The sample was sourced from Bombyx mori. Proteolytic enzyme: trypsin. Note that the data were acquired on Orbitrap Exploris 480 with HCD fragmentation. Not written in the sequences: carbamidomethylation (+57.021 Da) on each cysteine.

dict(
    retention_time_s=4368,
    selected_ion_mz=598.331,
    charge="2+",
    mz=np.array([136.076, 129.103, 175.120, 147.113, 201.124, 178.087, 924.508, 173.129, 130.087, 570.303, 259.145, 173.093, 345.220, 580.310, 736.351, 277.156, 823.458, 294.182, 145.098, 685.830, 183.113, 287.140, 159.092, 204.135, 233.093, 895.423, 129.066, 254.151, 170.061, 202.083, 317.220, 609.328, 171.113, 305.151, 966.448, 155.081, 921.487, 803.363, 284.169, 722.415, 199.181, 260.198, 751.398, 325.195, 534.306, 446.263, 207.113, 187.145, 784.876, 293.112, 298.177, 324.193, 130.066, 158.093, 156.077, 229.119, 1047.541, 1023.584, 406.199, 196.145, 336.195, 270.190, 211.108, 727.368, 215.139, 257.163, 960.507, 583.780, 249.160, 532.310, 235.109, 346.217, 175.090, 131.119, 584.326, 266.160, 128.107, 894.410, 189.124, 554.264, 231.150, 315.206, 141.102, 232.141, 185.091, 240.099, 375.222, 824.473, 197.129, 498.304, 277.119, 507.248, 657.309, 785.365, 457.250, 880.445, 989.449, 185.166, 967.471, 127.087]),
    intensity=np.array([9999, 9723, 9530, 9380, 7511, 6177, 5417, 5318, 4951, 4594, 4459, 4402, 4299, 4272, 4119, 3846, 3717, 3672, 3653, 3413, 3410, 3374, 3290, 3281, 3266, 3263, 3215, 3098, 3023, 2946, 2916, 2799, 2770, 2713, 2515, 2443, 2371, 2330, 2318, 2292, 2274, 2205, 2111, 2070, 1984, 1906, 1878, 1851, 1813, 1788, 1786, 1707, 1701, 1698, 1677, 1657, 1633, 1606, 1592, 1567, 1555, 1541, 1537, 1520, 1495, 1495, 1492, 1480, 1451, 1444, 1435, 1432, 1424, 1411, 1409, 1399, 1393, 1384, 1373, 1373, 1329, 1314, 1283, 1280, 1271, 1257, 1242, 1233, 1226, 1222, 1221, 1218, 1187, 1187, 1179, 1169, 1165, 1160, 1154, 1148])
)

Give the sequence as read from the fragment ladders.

Precursor: m/z 598.331; charge: 2+; neutral mass: 1194.647 Da.

Stepping through the y ions from the C-terminus, beginning from water plus a proton (19.018):
y1 147.113: +128.095 = K
y2 204.135: +57.022 = G
y3 317.220: +113.085 = L/I
y4 446.263: +129.043 = E
y5 609.328: +163.065 = Y
y6 722.415: +113.087 = L/I
y7 823.458: +101.043 = T
y8 924.508: +101.050 = T
y9 1023.584: +99.076 = V
Taking the last y ion from MH+ leaves 172.07 = possibly A + T (order not shown)

Reading, N- to C-terminus: [172.07 Da]VTTLYELGK (unresolved stretches are given as masses). Leu and Ile weigh the same, so both are written L.

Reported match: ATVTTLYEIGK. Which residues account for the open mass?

The gap of 172.07 is AT, calculated 172.085.
Calculated mass 1194.650 Da; observed 1194.647 Da.

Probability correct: 99%
Peak identities: 147.113 y_1 | 204.135 y_2 | 317.220 y_3 | 446.263 y_4 | 609.328 y_5 | 722.415 y_6 | 823.458 y_7 | 924.508 y_8 | 1023.584 y_9 | 173.093 b_2 | 129.103 y_1-H2O | 130.087 y_1-NH3 | 155.081 b_2-H2O | 254.151 b_3-H2O | 145.098 a_2 | 406.199 internal LYE | 507.248 internal TLYE | 136.076 immonium Y